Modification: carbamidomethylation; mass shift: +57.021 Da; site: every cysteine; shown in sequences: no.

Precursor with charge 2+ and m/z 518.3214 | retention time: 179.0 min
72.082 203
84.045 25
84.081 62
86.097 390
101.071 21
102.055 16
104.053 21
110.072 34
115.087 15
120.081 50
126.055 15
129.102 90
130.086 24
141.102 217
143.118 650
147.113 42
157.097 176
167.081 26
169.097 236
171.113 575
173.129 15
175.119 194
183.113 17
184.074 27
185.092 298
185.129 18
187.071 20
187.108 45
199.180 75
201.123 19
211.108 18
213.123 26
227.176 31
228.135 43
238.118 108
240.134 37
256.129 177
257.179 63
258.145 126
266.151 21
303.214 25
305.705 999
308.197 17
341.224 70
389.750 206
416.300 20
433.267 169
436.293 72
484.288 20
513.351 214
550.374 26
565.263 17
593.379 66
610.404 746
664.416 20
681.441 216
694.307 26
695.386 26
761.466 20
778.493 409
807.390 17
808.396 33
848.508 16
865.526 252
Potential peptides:
1) AVSPAPPIKR (prob. 99%)
Molecular formula: C47H82N14O12 | Precursor neutral mass: 1034.628 Da | Order not fixed by the main ion series: A1-V2
Fragment ions: 72.082 (immonium V); 84.081 (immonium K-NH3); 86.097 (immonium L/I); 141.102 (internal-PA-CO); 143.118 (a2); 157.097 (internal-SP-CO); 167.081 (internal-SP-H2O); 169.097 (internal-PA); 171.113 (b2); 175.119 (y1); 185.092 (internal-SP); 187.108 (internal-VS); 238.118 (internal-SPA-H2O); 240.134 (b3-H2O); 256.129 (internal-SPA); 258.145 (b3); 266.151 (internal-PAP); 303.214 (y2); 305.705 (y5++); 308.197 (internal-PPI); 341.224 (y6++); 389.750 (y7++); 416.300 (y3); 433.267 (y8++); 436.293 (internal-PPIK); 513.351 (y4); 593.379 (y5-NH3); 610.404 (y5); 664.416 (y6-NH3); 681.441 (y6); 761.466 (y7-NH3); 778.493 (y7); 865.526 (y8)

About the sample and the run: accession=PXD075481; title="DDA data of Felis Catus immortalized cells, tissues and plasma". Sampled organism(s): Felis catus. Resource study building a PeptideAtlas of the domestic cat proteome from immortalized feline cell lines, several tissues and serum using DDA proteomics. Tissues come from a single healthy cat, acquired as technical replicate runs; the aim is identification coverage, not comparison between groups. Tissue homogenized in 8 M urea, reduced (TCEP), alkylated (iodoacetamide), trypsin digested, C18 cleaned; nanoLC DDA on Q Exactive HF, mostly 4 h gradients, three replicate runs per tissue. The sample: material: brain tissue; health: healthy. Proteolysis was carried out with trypsin. Setup: Q Exactive HF, HCD.